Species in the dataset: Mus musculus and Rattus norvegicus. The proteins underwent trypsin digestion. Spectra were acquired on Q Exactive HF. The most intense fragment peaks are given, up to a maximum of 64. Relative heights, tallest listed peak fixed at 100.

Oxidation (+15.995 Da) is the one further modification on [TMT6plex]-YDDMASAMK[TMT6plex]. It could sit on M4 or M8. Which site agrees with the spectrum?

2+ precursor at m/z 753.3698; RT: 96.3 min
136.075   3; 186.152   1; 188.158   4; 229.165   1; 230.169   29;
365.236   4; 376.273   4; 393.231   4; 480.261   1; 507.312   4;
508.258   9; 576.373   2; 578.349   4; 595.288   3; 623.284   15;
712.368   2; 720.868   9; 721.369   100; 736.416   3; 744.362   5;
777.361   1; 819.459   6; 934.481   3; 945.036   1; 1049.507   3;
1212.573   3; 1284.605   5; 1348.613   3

M4 is the site: [TMT6plex]-YDDM[Oxidation]ASAMK[TMT6plex]. y(2) at 507.312, y(3) at 578.349 and y(5) at 736.416: consistent with M4, not with M8.

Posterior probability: 0.99
Identified fragments: 376.273 -> y(1), 507.312 -> y(2), 578.349 -> y(3), 736.416 -> y(5), 393.231 -> b(1), 508.258 -> b(2), 623.284 -> b(3), 819.459 -> y(6)-CH4SO, 934.481 -> y(7)-CH4SO, 1049.507 -> y(8)-CH4SO, 777.361 -> b(5)-CH4SO, 365.236 -> a(1), 480.261 -> a(2), 595.288 -> a(3), 721.369 -> prec-CH4SO 2+, 744.362 -> prec-H2O 2+, 136.075 -> imm. Y, 230.169 -> tag ion